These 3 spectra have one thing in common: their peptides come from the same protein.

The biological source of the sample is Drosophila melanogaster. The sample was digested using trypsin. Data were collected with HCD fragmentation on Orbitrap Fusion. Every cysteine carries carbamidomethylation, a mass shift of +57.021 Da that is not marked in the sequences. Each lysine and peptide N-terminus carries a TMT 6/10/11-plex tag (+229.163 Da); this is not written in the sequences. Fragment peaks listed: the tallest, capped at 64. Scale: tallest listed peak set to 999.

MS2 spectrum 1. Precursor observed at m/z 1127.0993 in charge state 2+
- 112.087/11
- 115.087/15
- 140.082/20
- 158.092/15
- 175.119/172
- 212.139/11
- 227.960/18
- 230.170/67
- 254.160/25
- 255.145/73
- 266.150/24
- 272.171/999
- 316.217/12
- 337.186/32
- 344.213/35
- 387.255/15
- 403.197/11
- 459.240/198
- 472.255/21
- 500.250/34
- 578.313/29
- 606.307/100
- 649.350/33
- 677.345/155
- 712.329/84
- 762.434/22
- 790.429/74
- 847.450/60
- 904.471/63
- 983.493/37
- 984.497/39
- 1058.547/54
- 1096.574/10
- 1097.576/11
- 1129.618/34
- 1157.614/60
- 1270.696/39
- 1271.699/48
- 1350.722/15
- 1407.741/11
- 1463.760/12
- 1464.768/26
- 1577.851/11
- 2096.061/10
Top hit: NDFALGGPGVLPPAAYPDPR
P(correct): 99%
Interpreted peaks: y1 = 175.119 | y2 = 272.171 | y9 = 983.493 | y10 = 1096.574 | y15 = 1463.760 | b1 = 344.213 | b2 = 459.240 | b3 = 606.307 | b4 = 677.345 | b5 = 790.429 | b6 = 847.450 | b7 = 904.471 | b9 = 1058.547 | b10 = 1157.614 | b11 = 1270.696 | y1-17 = 158.092 | y2-18 = 254.160 | y2-17 = 255.145 | b8-17 = 984.497 | b12-17 = 1350.722 | a1 = 316.217 | a3 = 578.313 | a4 = 649.350 | a5 = 762.434 | a10 = 1129.618 | int(PPA) = 266.150 | int(PPAA) = 337.186 | int(PAAY) = 403.197 | int(PPAAY) = 500.250 | imm(R-17) = 112.087 | cleaved tag = 230.170 | y10 M+1 = 1097.576 | b11 M+1 = 1271.699

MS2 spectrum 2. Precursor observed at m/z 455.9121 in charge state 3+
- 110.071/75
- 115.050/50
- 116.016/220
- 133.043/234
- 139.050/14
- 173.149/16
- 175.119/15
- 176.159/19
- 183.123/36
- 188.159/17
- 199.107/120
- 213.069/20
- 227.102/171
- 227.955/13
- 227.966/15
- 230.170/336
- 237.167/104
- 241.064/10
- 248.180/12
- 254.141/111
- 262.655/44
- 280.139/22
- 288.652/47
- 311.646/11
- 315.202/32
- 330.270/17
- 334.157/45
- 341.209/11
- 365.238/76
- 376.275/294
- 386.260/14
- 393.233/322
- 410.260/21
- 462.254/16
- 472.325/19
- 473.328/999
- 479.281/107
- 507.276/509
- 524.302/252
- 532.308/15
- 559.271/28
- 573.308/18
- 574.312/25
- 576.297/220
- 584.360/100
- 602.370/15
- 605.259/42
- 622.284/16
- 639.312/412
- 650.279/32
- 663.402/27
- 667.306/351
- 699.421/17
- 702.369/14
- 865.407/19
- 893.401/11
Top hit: YNCPEPK
P(correct): 99%
Interpreted peaks: y1 = 376.275 | y2 = 473.328 | y2^2 = 237.167 | y3 = 602.370 | y4 = 699.421 | b1 = 393.233 | b2 = 507.276 | b3 = 667.306 | b5 = 893.401 | y3-18 = 584.360 | y4-18^2 = 341.209 | b3-17 = 650.279 | a1 = 365.238 | a2 = 479.281 | a3 = 639.312 | a5 = 865.407 | int(PE-28) = 199.107 | int(PE) = 227.102 | imm(C(cam)) = 133.043 | cleaved tag = 230.170

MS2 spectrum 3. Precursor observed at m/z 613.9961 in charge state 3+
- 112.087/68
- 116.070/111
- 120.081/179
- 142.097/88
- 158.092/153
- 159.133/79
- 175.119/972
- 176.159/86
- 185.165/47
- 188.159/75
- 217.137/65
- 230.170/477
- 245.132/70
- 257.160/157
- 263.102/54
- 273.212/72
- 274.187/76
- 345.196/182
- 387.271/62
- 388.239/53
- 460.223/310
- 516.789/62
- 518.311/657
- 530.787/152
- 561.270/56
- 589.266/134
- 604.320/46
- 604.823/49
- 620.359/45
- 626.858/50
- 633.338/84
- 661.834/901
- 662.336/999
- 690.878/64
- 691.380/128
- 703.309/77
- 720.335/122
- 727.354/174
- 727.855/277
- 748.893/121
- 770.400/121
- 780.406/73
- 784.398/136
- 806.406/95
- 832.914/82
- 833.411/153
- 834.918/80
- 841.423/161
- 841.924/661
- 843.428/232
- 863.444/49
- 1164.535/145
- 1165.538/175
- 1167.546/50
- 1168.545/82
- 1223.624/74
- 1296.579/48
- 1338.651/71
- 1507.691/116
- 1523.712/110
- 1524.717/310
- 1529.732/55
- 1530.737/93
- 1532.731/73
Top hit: DDENKFDMLVR
P(correct): 99%
Interpreted peaks: y1 = 175.119 | y2 = 274.187 | y3 = 387.271 | y4 = 518.311 | y5 = 633.338 | y6 = 780.406 | y9^2 = 690.878 | b1 = 345.196 | b2 = 460.223 | b3 = 589.266 | b4 = 703.309 | b5^2 = 530.787 | b6^2 = 604.320 | b7^2 = 661.834 | b8^2 = 727.354 | y1-17 = 158.092 | y2-17 = 257.160 | a3 = 561.270 | int(ML-28) = 217.137 | int(ML) = 245.132 | int(FD) = 263.102 | int(KFD) = 620.359 | imm(R-17) = 112.087 | imm(F) = 120.081 | cleaved tag = 230.170 | b6^2 M+1 = 604.823 | b7^2 M+1 = 662.336 | b8^2 M+1 = 727.855

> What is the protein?
Dusky-like, isoform A (dyl, Q9VZE0).

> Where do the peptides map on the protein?
DDENKFDMLVR (256-266), YNCPEPK (336-342), NDFALGGPGVLPPAAYPDPR (375-394).

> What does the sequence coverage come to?
The peptides include 38 of the 611 residues of the protein (6%).